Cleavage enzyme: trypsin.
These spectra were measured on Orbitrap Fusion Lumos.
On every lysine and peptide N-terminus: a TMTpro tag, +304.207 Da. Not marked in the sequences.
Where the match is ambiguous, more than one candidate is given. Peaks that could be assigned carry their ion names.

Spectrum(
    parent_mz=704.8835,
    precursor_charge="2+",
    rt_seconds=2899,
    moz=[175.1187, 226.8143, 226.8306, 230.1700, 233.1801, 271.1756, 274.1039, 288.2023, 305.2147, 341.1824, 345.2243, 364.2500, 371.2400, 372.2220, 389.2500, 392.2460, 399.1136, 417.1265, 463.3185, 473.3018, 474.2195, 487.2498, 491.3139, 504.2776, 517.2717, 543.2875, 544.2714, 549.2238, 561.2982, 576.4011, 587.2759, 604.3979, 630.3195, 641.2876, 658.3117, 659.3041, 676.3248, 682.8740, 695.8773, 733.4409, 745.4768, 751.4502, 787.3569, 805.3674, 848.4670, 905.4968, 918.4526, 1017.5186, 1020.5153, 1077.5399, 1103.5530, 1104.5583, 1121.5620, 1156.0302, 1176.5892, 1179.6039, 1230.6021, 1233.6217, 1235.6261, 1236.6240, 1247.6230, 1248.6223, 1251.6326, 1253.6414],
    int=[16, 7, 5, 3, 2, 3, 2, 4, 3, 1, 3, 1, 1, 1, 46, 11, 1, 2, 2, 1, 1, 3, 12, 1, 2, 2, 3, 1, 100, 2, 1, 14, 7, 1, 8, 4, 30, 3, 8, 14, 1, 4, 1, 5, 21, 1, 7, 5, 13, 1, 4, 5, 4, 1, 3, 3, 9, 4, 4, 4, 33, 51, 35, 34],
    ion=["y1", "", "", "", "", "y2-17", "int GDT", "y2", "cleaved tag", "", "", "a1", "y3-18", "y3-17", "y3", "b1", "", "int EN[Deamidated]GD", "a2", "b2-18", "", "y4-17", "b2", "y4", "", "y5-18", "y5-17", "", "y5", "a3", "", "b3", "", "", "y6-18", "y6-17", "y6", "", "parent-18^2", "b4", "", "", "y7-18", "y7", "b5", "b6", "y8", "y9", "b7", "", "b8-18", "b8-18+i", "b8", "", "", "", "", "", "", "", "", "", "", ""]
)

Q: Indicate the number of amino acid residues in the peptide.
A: 10 amino acid residues.

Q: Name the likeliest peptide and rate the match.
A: SVIEN[Deamidated]GDTIR - confident, 99%

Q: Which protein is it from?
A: site-specific DNA-methyltransferase (adenine-specific) (hsdM, Q6MH61), residues 259 to 268.